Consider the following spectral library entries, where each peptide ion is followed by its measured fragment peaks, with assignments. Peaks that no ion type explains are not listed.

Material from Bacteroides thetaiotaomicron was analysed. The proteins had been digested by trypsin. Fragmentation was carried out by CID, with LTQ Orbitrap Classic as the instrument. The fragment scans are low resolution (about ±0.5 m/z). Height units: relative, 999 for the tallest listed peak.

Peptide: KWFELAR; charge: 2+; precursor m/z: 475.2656
175.2 : 21 y1
298.2 : 116 b2-NH3
315.3 : 33 b2
359.3 : 72 y3
445.3 : 13 b3-NH3
488.4 : 48 y4
591.3 : 26 b4
635.5 : 407 y5
636.5 : 36 y5 13C
821.5 : 999 y6
822.5 : 150 y6 13C
Est. probability: 0.99

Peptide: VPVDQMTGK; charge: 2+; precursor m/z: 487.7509
197.1 : 38 b2
305.2 : 12 y3
389.7 : 25 y7²⁺
411.3 : 24 b4
429.3 : 23 y8-H2O²⁺
438.4 : 999 y8²⁺
564.3 : 50 y5
679.4 : 141 y6
778.4 : 221 y7
875.5 : 98 y8
Est. probability: 0.99

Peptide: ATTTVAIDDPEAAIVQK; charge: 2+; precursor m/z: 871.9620
258.2 : 23 y2-NH3
275.3 : 40 y2
374.3 : 333 y3
456.2 : 127 b5-H2O
474.2 : 96 b5
487.4 : 187 y4
527.3 : 81 b6-H2O
545.3 : 100 b6
558.5 : 96 y5
629.5 : 52 y6
640.3 : 227 b7-H2O
658.4 : 169 b7
735.3 : 37 y14²⁺
755.3 : 35 b8-H2O
773.4 : 155 b8
855.6 : 359 y8
888.3 : 54 b9
970.6 : 359 y9
1085.5 : 999 y10
1114.6 : 48 b11
1167.5 : 32 b12-H2O
1185.7 : 51 b12
1198.6 : 501 y11
1238.6 : 83 b13-H2O
1256.5 : 145 b13
1269.6 : 957 y12
1351.5 : 267 b14-H2O or y13-NH3
1368.7 : 77 y13
1369.6 : 403 b14
1450.7 : 138 b15-H2O
1468.6 : 130 b15
1578.7 : 51 b16-H2O
1596.7 : 95 b16
Est. probability: 0.99

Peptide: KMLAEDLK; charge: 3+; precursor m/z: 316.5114
147.1 : 110 y1
222.6 : 448 b4²⁺
252.7 : 283 y4²⁺
260.3 : 392 y2
287.1 : 715 b5²⁺
344.7 : 265 b6²⁺ or y6²⁺
373.2 : 832 b3
375.3 : 999 y3
410.3 : 125 y7²⁺
444.4 : 664 b4
504.3 : 929 y4
573.4 : 57 b5
Est. probability: 0.99

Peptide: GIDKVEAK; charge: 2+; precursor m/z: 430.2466
129.2 : 148 y1-H2O
143.0 : 85 a2
147.2 : 75 y1
200.3 : 83 y2-H2O
218.3 : 679 y2
286.1 : 39 b3
329.3 : 51 y3-H2O
345.2 : 202 y6²⁺
347.3 : 30 y3
421.1 : 634 precursor-H2O²⁺
446.4 : 87 y4
495.4 : 43 b5-H2O
513.4 : 42 b5
574.4 : 79 y5
624.5 : 84 b6-H2O
642.4 : 999 b6
643.4 : 289 b6 13C
689.5 : 391 y6
690.6 : 112 y6 13C
713.5 : 111 b7
714.5 : 54 b7 13C
Est. probability: 0.99

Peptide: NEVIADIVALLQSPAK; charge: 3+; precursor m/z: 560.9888
226.2 : 93 b2-H2O
244.0 : 193 b2
315.2 : 258 y3
343.2 : 255 b3
379.0 : 71 y7²⁺
402.3 : 999 y4
403.4 : 121 y4 13C
414.3 : 126 y8²⁺
427.8 : 234 b8²⁺
456.2 : 81 b4
463.4 : 638 b9²⁺
512.2 : 51 y5-H2O
519.7 : 794 b10²⁺
527.5 : 39 b5
530.4 : 913 y5
531.4 : 142 y5 13C
576.4 : 985 b11²⁺
613.7 : 38 y12²⁺
640.5 : 111 b12²⁺
643.5 : 819 y6
644.5 : 202 y6 13C
670.0 : 125 y13²⁺
684.1 : 299 b13²⁺
710.5 : 157 y14-H2O²⁺
719.4 : 231 y14²⁺
755.3 : 229 b7
756.5 : 351 y7
757.6 : 76 y7 13C
767.9 : 40 b15²⁺
827.6 : 210 y8
828.5 : 61 y8 13C
854.4 : 217 b8
855.5 : 58 b8 13C
925.4 : 495 b9
1038.5 : 390 b10
1039.5 : 194 b10 13C
Est. probability: 0.99